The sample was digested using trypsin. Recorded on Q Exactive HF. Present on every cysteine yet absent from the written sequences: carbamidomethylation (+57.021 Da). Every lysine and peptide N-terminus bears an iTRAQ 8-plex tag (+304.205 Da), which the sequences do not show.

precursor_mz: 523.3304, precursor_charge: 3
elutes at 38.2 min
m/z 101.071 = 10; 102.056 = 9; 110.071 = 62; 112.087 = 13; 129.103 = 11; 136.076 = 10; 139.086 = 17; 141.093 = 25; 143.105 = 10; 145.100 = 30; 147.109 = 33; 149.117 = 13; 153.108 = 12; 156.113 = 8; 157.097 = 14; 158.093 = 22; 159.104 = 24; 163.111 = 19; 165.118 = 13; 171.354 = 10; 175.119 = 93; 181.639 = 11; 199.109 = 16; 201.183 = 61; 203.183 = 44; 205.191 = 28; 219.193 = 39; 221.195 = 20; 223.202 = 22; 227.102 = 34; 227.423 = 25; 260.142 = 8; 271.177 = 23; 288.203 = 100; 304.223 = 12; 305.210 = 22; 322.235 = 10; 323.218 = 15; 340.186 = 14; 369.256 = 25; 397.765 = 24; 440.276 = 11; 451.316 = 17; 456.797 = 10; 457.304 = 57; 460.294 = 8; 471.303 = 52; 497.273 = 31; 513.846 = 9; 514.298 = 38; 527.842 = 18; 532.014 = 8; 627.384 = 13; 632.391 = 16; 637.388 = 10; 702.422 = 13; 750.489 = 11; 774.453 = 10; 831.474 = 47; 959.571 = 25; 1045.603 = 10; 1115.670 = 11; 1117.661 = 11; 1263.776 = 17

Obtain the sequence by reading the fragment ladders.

Precursor record: m/z 523.3304 | charge 3+ | neutral mass 1566.969 Da.

y series from the C-terminal end, starting value H2O + H+ (19.018):
y1 175.119: +156.101 = R
y2 288.203: +113.084 = L/I
y4 514.298: +226.095 = a gap that may be E + P (this step gives no order)
y5 627.384: +113.086 = L/I
y6 774.453: +147.069 = F
y7 831.474: +57.021 = G
Remainder from the last y ion to MH+: 736.50 = K(+304.21) with the terminal +304.21

Partial sequence: KGFL(226.095 Da)LR. L stands for leucine or isoleucine, which have the same mass.

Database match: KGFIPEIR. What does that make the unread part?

The gap of 226.095 is PE, calculated 226.095.
The peptide's calculated mass is 1566.971 Da.

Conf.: almost certain
Ions assigned:
imm E	102.06
imm R-NH3	112.09
y1-NH3	158.09
y1	175.12
y2-NH3	271.18
y2	288.20
cleaved tag	305.21
IPE internal	340.19
b1++	369.26
b2++	397.77
b3++	471.30
y4-NH3	497.27
y4	514.30
b4++	527.84
y5	627.38
b6-NH3++	632.39
y6	774.45
y7	831.47
b6-NH3	1263.78